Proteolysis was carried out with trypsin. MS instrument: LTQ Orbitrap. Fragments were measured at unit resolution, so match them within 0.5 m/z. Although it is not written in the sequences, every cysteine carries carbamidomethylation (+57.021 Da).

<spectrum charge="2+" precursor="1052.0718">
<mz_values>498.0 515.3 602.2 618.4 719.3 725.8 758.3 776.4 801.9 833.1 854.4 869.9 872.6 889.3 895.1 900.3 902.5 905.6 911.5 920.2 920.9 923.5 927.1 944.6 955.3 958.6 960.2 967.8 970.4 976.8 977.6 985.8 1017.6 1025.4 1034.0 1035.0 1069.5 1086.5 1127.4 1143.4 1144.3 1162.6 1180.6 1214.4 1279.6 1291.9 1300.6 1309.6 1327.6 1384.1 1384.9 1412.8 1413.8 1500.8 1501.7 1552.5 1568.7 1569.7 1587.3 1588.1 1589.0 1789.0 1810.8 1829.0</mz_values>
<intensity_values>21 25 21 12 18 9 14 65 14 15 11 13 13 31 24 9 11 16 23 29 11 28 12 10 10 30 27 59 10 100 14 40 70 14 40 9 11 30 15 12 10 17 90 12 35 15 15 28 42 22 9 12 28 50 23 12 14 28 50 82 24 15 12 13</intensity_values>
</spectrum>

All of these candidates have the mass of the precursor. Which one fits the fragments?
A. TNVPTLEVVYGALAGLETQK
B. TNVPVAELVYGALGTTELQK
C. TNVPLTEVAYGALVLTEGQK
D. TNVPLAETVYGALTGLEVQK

Choice B, TNVPVAELVYGALGTTELQK. b and y ions matched to peaks: 6 for A, 19 for B, 6 for C and 6 for D.

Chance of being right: 99%
Labelled peaks: 618.4 [y5], 719.3 [y6], 776.4 [y7], 889.3 [y8], 1017.6 [y10], 1180.6 [y11], 1279.6 [y12], 1789.0 [y17], 895.1 [y17++], 944.6 [y18++], 923.5 [b9], 1086.5 [b10], 1143.4 [b11], 1327.6 [b13], 1829.0 [b18], 758.3 [y7-H2O], 905.6 [b9-H2O], 1069.5 [b10-NH3], 1309.6 [b13-H2O], 1568.7 [b16-H2O], 1569.7 [b16-NH3], 1810.8 [b18-H2O], 1144.3 [b11 iso1]